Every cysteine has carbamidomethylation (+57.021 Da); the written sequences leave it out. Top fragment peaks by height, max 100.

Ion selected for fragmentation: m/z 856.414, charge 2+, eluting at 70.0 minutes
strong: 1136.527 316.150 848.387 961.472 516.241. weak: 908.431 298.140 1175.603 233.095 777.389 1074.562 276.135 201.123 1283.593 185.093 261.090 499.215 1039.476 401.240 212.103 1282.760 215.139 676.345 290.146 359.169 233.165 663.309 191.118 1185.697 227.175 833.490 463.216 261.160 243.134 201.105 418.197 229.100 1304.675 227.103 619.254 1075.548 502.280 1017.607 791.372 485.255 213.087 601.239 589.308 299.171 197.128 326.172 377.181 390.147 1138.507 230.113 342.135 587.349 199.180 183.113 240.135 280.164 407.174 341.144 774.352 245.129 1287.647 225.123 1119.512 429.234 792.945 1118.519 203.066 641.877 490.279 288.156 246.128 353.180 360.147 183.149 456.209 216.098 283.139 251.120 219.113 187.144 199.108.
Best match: LSDIFPMMTSSPVMR - very high
PTMs: none | Molecular formula: C74H122N18O22S3 | Theoretical neutral mass: 1710.8143 Da | Bonds covered: 10 of 14 | Protein: Coatomer subunit beta (LMXM_20_1350, E9AUS4) | Location: 450-464 | Species: Leishmania mexicana | Measured neutral mass: 1710.813 Da | Order not fixed by the main ion series: L1-S2, P12-R15
Peak assignments: 502.28 y4, 589.31 y5, 676.35 y6, 777.39 y7, 908.43 y8, 1039.48 y9, 1136.53 y10, 1283.59 y11, 201.12 b2, 316.15 b3, 429.23 b4, 485.26 y4-NH3, 1118.52 y10-H2O, 183.11 b2-H2O, 298.14 b3-H2O, 288.16 a3, 401.24 a4, 463.22 int(SDIF)

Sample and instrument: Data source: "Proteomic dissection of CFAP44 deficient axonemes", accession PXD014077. This one is from Leishmania mexicana MHOM/GT/2001/U1103. Sample details: strain: MHOM/GT/2001/U1103 Cas9 T7; material: flagellar skeletons (axonemes) of promastigotes; genotype: parental (Cas9 T7); extract: detergent- and salt-insoluble flagellar skeleton fraction. Protein cleavage by trypsin. Tandem mass spectra were obtained on Q Exactive by means of HCD fragmentation.